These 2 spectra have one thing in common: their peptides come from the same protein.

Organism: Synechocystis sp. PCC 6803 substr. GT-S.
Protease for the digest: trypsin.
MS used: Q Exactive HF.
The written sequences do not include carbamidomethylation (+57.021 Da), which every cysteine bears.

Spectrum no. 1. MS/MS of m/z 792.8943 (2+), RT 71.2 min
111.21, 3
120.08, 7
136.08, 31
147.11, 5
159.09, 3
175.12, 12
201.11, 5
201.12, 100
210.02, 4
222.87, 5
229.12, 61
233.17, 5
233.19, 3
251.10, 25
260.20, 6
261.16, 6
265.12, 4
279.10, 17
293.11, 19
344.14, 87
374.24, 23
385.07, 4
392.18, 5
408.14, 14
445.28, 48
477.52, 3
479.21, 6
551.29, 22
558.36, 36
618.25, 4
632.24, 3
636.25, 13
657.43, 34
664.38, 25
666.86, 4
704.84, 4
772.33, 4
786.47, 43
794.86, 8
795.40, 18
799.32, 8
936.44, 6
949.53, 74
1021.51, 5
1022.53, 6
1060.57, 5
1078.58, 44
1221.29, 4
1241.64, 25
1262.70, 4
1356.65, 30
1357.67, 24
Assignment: DLDYEYEVIANLK - 99%
Annotated peaks:
mz,ion
147.11,y1
260.20,y2
374.24,y3
445.28,y4
558.36,y5
657.43,y6
786.47,y7
949.53,y8
1078.58,y9
1241.64,y10
229.12,b2
344.14,b3
636.25,b5
799.32,b6
1060.57,y9-H2O
618.25,b5-H2O
201.12,a2
251.10,internal-DY-CO
265.12,internal-YE-CO
279.10,internal-DY
293.11,internal-YE
392.18,internal-LDY
408.14,internal-DYE
136.08,immonium Y

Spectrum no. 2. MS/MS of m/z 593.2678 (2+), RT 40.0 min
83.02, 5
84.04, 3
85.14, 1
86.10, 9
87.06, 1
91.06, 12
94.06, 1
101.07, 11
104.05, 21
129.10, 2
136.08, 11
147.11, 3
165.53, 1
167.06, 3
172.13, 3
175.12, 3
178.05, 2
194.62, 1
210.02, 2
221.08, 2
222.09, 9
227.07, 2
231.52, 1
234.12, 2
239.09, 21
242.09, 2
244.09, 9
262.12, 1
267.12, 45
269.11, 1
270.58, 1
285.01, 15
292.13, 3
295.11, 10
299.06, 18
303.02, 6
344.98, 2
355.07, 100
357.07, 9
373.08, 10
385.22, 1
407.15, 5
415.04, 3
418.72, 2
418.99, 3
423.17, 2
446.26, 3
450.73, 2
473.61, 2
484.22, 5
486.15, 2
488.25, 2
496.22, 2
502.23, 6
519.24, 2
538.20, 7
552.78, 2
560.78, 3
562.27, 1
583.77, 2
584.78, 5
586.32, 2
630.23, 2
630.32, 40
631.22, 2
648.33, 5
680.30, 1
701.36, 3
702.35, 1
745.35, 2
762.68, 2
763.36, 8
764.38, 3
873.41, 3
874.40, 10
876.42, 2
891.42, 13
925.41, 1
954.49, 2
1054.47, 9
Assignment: MYQDW(ox)GLEK - 90%
Annotated peaks:
mz,ion
147.11,y1
446.26,y4
648.33,y5
763.36,y6
891.42,y7
1054.47,y8
295.11,b2
423.17,b3
538.20,b4
129.10,y1-H2O
630.32,y5-H2O
745.35,y6-H2O
873.41,y7-H2O
874.40,y7-NH3
519.24,y8-NH3^2
267.12,a2
407.15,internal-YQD
502.23,internal-W(ox)GLE
84.04,immonium E-H2O
86.10,immonium L/I
101.07,immonium Q
104.05,immonium M
136.08,immonium Y

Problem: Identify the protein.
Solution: Bacterial ferritin (bfrA, P24602).

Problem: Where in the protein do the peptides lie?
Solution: MYQDWGLEK (31-39), DLDYEYEVIANLK (90-102).

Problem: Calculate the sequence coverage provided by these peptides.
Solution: They account for 22 of the protein's 156 residues (14%).